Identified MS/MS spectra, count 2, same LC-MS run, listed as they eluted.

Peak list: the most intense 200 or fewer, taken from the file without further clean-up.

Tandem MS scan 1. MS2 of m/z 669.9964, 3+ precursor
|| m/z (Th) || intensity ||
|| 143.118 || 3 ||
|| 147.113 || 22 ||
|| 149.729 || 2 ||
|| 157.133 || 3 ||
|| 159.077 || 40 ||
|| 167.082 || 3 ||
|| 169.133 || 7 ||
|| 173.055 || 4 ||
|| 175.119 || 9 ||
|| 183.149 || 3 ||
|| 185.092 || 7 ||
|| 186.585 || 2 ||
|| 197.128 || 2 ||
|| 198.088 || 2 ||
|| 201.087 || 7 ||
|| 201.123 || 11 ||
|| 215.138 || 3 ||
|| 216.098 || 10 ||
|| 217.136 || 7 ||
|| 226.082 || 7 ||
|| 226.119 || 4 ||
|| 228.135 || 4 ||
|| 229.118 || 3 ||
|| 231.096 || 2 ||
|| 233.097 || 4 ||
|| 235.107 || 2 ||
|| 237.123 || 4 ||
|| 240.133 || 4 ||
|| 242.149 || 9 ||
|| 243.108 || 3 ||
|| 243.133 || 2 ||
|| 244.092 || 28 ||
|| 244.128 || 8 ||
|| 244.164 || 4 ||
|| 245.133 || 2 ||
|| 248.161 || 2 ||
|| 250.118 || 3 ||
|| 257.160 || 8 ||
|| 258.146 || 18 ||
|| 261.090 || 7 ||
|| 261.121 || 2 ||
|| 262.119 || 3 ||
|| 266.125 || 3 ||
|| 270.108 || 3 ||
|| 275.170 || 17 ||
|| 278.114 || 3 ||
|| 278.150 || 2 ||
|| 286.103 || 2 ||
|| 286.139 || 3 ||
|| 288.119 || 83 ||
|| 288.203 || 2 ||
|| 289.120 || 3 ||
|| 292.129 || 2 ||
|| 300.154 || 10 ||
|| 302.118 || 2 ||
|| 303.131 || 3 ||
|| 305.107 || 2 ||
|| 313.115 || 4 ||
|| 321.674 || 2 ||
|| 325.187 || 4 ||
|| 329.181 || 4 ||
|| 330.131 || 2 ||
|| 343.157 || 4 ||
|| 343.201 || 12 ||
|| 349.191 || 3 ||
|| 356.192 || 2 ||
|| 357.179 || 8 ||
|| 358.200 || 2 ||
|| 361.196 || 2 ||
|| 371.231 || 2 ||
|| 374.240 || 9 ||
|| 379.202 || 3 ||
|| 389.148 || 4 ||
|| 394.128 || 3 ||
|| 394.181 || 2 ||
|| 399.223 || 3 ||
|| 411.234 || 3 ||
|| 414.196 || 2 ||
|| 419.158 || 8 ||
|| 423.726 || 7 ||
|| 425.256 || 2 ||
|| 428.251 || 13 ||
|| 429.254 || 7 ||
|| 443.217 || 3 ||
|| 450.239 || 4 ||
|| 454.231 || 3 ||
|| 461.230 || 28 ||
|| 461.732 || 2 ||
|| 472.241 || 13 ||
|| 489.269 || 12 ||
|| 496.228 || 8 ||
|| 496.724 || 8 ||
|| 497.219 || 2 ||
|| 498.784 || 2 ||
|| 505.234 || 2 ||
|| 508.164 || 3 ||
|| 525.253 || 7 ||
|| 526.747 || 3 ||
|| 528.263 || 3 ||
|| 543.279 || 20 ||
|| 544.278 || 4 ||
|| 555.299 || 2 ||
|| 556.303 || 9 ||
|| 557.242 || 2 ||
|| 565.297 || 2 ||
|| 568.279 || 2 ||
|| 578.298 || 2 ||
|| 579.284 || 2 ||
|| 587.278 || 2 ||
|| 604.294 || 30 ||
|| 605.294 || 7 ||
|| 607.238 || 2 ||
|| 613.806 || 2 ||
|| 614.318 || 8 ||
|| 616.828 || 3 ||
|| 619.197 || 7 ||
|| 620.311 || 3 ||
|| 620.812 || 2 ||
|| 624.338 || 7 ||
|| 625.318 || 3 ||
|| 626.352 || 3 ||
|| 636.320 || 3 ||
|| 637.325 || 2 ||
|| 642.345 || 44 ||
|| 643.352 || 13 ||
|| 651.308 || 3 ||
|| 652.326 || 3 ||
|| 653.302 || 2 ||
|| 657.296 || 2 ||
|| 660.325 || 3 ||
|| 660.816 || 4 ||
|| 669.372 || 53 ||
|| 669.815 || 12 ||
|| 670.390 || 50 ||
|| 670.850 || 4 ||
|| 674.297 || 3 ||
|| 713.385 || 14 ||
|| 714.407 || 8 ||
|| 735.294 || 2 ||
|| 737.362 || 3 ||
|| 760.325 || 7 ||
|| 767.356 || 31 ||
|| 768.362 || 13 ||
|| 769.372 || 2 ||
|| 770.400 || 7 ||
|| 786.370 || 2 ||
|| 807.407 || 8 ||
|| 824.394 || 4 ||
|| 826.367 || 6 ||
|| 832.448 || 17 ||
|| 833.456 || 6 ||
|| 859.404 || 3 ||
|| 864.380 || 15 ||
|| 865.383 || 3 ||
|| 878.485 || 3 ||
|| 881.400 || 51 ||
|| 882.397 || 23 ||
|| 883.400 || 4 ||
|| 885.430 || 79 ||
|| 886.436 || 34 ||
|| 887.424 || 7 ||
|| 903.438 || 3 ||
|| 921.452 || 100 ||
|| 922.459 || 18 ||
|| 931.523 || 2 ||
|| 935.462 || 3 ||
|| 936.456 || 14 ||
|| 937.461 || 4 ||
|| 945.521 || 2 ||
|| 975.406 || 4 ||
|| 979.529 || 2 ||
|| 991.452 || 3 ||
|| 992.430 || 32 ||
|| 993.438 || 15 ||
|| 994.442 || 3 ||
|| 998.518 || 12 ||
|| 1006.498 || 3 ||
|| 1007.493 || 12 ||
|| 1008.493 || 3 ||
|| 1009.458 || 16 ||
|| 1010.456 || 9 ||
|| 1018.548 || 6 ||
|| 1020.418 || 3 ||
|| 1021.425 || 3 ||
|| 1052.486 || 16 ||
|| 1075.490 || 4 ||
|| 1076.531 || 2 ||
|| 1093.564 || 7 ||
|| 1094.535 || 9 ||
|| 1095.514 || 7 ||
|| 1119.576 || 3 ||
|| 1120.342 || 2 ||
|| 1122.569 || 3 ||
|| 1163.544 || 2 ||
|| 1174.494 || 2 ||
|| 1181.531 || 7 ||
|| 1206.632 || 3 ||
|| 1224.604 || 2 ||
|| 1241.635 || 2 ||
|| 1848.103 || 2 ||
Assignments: y1 = 147.11; int. GD = 173.06; int. EA = 201.09; int. VE-CO = 201.12; b2-H2O = 226.12; int. VQ = 228.14; int. VE = 229.12; int. IQ = 242.15; int. QN = 243.11; int. AGD = 244.09; b2 = 244.13; b2 13C = 245.13; int. NY-CO = 250.12; y2-H2O = 257.16; y2-NH3 = 258.15; y2 = 275.17; int. NY = 278.11; int. GDI = 286.14; int. VEA = 300.15; b6²⁺ = 321.67; b3-H2O = 325.19; int. DDV = 330.13; b3 = 343.20; int. IQN = 356.19; int. DIQ = 357.18; y3 = 374.24; int. YDD = 394.13; int. VEAV = 399.22; int. GDIQ = 414.20; int. KVEA = 428.25; int. KVEA 13C = 429.25; b9²⁺ = 443.22; b4-H2O = 454.23; b4 = 472.24; y4 = 489.27; y8-H2O²⁺ = 496.23; y8-NH3²⁺ = 496.72; y8²⁺ = 505.23; int. NYDD = 508.16; b5 = 543.28; b5 13C = 544.28; y5 = 604.29; y5 13C = 605.29; b6-H2O = 624.34; b6-NH3 = 625.32; b6 = 642.35; b6 13C = 643.35; b7 = 713.39; y6 = 767.36; y6 13C = 768.36; b8 = 770.40; y7-NH3 = 864.38; y7-NH3 13C = 865.38; y7 = 881.40; y7 13C = 882.40; y7 13C2 = 883.40; b9 = 885.43; b9 13C = 886.44; y8-H2O = 991.45; y8-NH3 = 992.43; y8-NH3 13C = 993.44; y8-NH3 13C2 = 994.44; b10 = 998.52; y8 = 1009.46; y8 13C = 1010.46
Potential peptides:
  DKVEAVAGDIQNYDDVQK as its M+1 isotope (very strong, 99%)
Modified residues: none | Formula: C85H135N23O33 | Theoretical neutral mass: 2005.9593 Da | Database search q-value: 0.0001 | Protein match: NAD(P)-binding domain-containing protein (PSYICH_LOCUS11810, A0A9P0D575) | Residues: 76-93 | Measured neutral mass: 2006.967 Da (M+1 peak)

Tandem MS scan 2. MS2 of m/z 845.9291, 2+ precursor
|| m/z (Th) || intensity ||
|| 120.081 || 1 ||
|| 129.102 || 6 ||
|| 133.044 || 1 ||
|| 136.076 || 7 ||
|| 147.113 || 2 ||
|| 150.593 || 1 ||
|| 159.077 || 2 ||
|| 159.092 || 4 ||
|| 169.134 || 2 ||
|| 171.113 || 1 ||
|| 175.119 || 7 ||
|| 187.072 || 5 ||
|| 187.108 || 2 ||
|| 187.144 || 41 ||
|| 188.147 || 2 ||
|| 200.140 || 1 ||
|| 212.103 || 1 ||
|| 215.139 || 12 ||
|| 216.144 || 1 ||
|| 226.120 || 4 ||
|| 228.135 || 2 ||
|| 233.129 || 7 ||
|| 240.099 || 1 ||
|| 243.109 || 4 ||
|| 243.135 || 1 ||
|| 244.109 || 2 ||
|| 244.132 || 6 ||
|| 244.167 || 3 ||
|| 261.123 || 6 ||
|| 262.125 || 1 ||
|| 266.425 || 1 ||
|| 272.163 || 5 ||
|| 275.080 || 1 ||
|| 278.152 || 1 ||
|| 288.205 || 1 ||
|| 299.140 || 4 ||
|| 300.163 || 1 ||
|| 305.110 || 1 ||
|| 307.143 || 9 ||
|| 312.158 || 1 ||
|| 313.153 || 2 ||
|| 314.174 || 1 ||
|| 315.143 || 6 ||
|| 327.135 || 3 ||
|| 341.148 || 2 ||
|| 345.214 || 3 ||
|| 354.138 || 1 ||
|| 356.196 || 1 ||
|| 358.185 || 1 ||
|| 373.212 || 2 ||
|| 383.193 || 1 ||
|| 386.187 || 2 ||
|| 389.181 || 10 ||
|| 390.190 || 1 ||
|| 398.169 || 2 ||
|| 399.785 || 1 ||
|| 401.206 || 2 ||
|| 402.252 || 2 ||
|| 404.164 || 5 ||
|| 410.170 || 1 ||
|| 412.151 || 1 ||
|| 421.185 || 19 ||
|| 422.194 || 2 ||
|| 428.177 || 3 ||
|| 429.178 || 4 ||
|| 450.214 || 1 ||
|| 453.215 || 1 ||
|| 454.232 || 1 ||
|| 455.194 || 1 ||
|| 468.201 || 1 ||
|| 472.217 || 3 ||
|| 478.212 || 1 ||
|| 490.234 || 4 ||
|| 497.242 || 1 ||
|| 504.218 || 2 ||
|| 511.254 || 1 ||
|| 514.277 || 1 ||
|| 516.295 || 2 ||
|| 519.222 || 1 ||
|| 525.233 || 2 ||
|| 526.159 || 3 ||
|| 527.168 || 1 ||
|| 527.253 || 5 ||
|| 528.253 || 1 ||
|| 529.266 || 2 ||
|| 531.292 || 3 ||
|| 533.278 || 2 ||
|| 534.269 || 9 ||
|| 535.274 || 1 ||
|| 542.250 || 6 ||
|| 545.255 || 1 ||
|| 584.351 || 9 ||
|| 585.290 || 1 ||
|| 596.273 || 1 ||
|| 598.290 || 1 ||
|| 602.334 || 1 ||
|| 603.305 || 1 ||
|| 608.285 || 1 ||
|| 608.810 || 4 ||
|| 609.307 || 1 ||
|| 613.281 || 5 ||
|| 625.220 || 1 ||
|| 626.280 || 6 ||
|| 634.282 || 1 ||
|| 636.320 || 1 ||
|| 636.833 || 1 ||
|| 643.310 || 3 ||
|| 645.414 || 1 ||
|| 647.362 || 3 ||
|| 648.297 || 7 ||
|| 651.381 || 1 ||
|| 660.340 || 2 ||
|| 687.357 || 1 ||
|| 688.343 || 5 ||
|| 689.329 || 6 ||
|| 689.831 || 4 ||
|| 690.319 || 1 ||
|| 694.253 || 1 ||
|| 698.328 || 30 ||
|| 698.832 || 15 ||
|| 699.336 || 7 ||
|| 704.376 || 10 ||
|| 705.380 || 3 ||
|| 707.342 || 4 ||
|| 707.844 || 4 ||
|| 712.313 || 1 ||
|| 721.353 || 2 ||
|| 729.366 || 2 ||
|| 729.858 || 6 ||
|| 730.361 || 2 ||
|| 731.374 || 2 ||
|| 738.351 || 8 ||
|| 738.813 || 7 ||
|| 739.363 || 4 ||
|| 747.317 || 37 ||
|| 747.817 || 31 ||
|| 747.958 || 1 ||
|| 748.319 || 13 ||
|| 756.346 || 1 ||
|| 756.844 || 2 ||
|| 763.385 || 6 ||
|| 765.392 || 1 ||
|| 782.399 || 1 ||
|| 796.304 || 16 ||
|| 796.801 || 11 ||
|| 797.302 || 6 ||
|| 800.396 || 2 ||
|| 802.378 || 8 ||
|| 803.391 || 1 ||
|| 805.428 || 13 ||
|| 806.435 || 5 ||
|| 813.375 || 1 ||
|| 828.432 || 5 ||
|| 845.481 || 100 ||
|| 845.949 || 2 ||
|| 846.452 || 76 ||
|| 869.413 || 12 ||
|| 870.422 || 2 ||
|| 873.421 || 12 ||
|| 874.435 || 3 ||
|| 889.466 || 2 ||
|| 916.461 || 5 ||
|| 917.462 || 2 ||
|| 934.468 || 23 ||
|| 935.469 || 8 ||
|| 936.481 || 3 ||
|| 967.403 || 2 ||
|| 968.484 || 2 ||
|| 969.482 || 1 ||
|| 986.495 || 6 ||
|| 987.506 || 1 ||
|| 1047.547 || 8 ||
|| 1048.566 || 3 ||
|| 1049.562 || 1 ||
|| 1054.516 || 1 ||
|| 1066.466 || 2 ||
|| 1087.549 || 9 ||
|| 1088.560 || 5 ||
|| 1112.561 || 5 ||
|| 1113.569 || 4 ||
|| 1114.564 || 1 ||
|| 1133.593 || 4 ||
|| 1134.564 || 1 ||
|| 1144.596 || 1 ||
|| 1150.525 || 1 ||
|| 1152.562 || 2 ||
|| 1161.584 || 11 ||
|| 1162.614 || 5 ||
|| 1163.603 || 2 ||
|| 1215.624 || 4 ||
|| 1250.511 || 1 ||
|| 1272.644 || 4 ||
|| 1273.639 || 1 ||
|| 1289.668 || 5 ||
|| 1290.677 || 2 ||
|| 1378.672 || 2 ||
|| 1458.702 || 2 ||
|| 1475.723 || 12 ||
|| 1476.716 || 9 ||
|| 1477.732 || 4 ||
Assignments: y1-H2O = 129.10; immonium C(cam) = 133.04; y1 = 147.11; a2 = 187.14; a2 13C = 188.15; b2 = 215.14; b2 13C = 216.14; a3 = 244.17; b3 = 272.16; y2 = 307.14; int. QNI = 356.20; a4 = 373.21; b4-H2O = 383.19; b4 = 401.21; y3-NH3 = 404.16; y3 = 421.19; int. GEQN = 429.18; b5-H2O = 511.25; b5 = 529.27; y4 = 534.27; y4 13C = 535.27; b6-NH3 = 626.28; y11-H2O²⁺ = 636.32; b6 = 643.31; y5 = 647.36; y6-NH3 = 687.36; y6 = 704.38; y6 13C = 705.38; y13-H2O²⁺ = 729.37; y13-NH3²⁺ = 729.86; y13-NH3²⁺ 13C = 730.36; y13²⁺ = 738.35; y7 = 805.43; y7 13C = 806.44; y8-H2O = 916.46; y8-H2O 13C = 917.46; y8 = 934.47; y8 13C = 935.47; b9-H2O = 968.48; b9-H2O 13C = 969.48; b9 = 986.50; b9 13C = 987.51; y9 = 1047.55; y10 = 1161.58; y11-NH3 = 1272.64; y11-NH3 13C = 1273.64; y11 = 1289.67; y11 13C = 1290.68; y13-NH3 = 1458.70; y13 = 1475.72; y13 13C = 1476.72
Potential peptides:
  TIGEQNIETGLINC[Carbamidomethyl]K as its M+1 isotope (very strong, 99%)
Modified residues: carbamidomethylation on C14 | Formula: C70H120N20O26S | Theoretical neutral mass: 1688.8403 Da | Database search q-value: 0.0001 | Protein match: Moesin/ezrin/radixin homolog 1 (PSYICH_LOCUS12471, A0A9P0D1A4) | Residues: 655-669 | Measured neutral mass: 1689.844 Da (M+1 peak)

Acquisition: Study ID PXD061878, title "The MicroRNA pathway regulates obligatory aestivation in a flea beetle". Sample: Psylliodes chrysocephalus. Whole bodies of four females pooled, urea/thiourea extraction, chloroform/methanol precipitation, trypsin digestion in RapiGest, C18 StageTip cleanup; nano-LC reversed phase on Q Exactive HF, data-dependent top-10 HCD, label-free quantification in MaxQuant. Experimental condition: material: whole body, adult females (pool of 4). The digesting enzyme was trypsin. Spectra were acquired by HCD fragmentation.